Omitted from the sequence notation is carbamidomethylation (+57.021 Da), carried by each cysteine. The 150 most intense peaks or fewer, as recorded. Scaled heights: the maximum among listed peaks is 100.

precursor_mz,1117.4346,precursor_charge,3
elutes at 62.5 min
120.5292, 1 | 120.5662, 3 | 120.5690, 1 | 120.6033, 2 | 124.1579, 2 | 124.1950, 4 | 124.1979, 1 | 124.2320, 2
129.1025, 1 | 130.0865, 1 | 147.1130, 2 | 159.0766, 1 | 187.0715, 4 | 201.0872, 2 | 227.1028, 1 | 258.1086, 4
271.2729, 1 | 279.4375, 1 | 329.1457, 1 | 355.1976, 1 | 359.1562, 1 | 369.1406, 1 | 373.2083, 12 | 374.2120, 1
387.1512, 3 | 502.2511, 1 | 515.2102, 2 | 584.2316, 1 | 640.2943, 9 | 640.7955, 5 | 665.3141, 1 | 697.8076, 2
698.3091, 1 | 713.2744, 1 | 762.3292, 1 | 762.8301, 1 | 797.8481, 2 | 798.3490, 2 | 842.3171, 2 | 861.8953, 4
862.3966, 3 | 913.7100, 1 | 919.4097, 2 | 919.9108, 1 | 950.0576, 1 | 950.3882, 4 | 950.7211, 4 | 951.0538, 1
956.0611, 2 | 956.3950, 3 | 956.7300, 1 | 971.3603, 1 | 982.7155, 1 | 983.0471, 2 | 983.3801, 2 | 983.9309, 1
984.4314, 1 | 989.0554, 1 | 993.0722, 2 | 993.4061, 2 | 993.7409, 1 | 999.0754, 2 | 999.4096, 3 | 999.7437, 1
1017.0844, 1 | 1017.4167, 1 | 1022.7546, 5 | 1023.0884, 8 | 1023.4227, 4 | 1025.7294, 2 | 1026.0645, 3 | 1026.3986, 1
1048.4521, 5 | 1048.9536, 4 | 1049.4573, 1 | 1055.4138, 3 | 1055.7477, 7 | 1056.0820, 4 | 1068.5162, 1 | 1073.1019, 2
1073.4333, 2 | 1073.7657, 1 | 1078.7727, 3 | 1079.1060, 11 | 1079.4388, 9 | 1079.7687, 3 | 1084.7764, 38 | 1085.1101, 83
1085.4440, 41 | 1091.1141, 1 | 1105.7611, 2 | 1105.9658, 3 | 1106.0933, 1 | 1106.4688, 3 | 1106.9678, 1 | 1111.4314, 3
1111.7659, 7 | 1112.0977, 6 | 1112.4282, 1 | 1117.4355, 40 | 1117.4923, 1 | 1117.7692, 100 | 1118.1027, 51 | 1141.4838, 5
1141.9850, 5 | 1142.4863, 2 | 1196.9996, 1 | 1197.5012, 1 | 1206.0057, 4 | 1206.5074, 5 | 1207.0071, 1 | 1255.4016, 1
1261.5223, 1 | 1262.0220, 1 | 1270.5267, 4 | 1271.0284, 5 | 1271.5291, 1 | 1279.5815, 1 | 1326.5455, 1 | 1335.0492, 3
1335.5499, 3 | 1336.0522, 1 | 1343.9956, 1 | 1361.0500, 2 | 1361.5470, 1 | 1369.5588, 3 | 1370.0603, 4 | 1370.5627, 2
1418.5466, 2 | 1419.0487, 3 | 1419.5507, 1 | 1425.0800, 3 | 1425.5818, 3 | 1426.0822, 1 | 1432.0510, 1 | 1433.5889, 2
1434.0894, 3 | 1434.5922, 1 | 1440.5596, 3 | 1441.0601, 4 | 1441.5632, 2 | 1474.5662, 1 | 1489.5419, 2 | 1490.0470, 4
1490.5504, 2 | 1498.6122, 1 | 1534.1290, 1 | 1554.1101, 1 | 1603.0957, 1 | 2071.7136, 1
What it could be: {"GEAEQS[Phospho]EEEADEEDKAEDAREEEYEPEK": "near certain"}
Mass error: +0.9 ppm; Bonds covered: 21 of 27; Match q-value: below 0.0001; Source protein: Microtubule-associated protein 1B (MAP1B, P46821); Protein's organism: Homo sapiens; Measured neutral mass: 3349.282 Da; Order not fixed by the main ion series: G1-E2, A19-E23, P26-E27
Explained peaks: y1-H2O (129.1025); y1-NH3 (130.0865); y1 (147.1130); a2 (159.0766); b2 (187.0715); int(EA) (201.0872); int(EP) (227.1028); b3 (258.1086); int(AEQ) (329.1457); y3-H2O (355.1976); a4 (359.1562); b4-H2O (369.1406); y3 (373.2083); y3 isotope (374.2120); b4 (387.1512); y4 (502.2511); b5 (515.2102); b6-H3PO4 (584.2316); y10^2+ (640.2943); y10^2+ isotope (640.7955); y5 (665.3141); y11^2+ (697.8076); y11^2+ isotope (698.3091); b7-H3PO4 (713.2744); y12^2+ (762.3292); y12^2+ isotope (762.8301); y13^2+ (797.8481); y13^2+ isotope (798.3490); b8-H3PO4 (842.3171); y14^2+ (861.8953); y14^2+ isotope (862.3966); y15^2+ (919.4097); y15^2+ isotope (919.9108); b9-H3PO4 (971.3603); y16^2+ (983.9309); y16^2+ isotope (984.4314); y17^2+ (1048.4521); y17^2+ isotope (1048.9536); y17^2+ 2nd isotope (1049.4573); y26^3+ (1055.4138); y26^3+ isotope (1055.7477); y26^3+ 2nd isotope (1056.0820); parent-H3PO4^3+ (1084.7764); parent-H3PO4^3+ isotope (1085.1101); parent-H3PO4^3+ 2nd isotope (1085.4440); y18^2+ (1105.9658); y18^2+ isotope (1106.4688); y18^2+ 2nd isotope (1106.9678); parent-H2O^3+ (1111.4314); parent-NH3^3+ (1111.7659); parent-NH3^3+ isotope (1112.0977); parent-NH3^3+ 2nd isotope (1112.4282); parent^3+ (1117.4355); parent^3+ isotope (1117.7692); parent^3+ 2nd isotope (1118.1027); y19^2+ (1141.4838); y19^2+ isotope (1141.9850); y19^2+ 2nd isotope (1142.4863); y20-H2O^2+ (1196.9996); y20-H2O^2+ isotope (1197.5012); y20^2+ (1206.0057); y20^2+ isotope (1206.5074); y20^2+ 2nd isotope (1207.0071); b11 (1255.4016); y21-H2O^2+ (1261.5223); y21-H2O^2+ isotope (1262.0220); y21^2+ (1270.5267); y21^2+ isotope (1271.0284); y21^2+ 2nd isotope (1271.5291); y10 (1279.5815); y22^2+ (1335.0492); y22^2+ isotope (1335.5499); y22^2+ 2nd isotope (1336.0522); y23-H3PO4^2+ (1369.5588); y23-H3PO4^2+ isotope (1370.0603); y23-H3PO4^2+ 2nd isotope (1370.5627); y23^2+ (1418.5466); y23^2+ isotope (1419.0487); y23^2+ 2nd isotope (1419.5507); y24-H3PO4^2+ (1433.5889); y24-H3PO4^2+ isotope (1434.0894); y24-H3PO4^2+ 2nd isotope (1434.5922); b25-H3PO4^2+ (1440.5596); b25-H3PO4^2+ isotope (1441.0601); b25-H3PO4^2+ 2nd isotope (1441.5632); b25^2+ (1489.5419); b25^2+ isotope (1490.0470); b25^2+ 2nd isotope (1490.5504); b18 (2071.7136)

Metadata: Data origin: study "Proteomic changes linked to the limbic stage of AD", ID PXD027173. Sampled organism(s): Homo sapiens. Digest: trypsin. These are HCD spectra acquired on Q Exactive HF.